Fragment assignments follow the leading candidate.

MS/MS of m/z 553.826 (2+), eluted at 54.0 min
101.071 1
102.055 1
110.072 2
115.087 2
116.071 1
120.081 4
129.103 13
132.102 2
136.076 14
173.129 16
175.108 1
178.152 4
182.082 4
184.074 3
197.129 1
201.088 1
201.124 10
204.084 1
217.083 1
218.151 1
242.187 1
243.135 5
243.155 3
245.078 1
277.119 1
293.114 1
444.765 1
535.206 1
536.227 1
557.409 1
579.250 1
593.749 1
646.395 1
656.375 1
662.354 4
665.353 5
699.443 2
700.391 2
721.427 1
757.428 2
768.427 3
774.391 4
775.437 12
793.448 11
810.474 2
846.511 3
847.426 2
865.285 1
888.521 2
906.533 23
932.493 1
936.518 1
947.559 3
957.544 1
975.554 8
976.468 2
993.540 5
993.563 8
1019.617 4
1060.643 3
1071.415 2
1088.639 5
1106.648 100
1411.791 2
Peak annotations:
| m/z | ion |
|---|---|
| 102.06 | immonium E |
| 120.08 | immonium F |
| 132.10 | y1 |
| 173.13 | a2 |
| 201.12 | b2 |
| 243.14 | y2-H2O |
| 444.77 | y7-H2O²⁺ |
| 665.35 | y5 |
| 699.44 | b6 |
| 775.44 | y6-H2O |
| 793.45 | y6 |
| 846.51 | b7 |
| 888.52 | y7-H2O |
| 906.53 | y7 |
| 947.56 | a8 |
| 957.54 | b8-H2O |
| 975.55 | b8 |
| 1019.62 | y8 |
| 1106.65 | precursor |
Peptide: SLLKKEFEL (prob. 99%)
PTMs: none | Share of listed intensity explained: 64% | Backbone bonds with an ion: 7 of 8 | Protein match: Lon protease homolog, mitochondrial (LONP1, P36776)

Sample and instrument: In terms of species, the sample is from Homo sapiens. HLA class I complexes immunoprecipitated with W6/32 antibody, eluted with acetic acid, peptides separated on ProSwift RP-1S into two pooled fractions (even/odd), label-free, Orbitrap Fusion Lumos. Conditions of this sample: strain: HCT116; material: colon cancer cells. A protease was not used on the sample before the peptides were measured. Run on Orbitrap Fusion Lumos.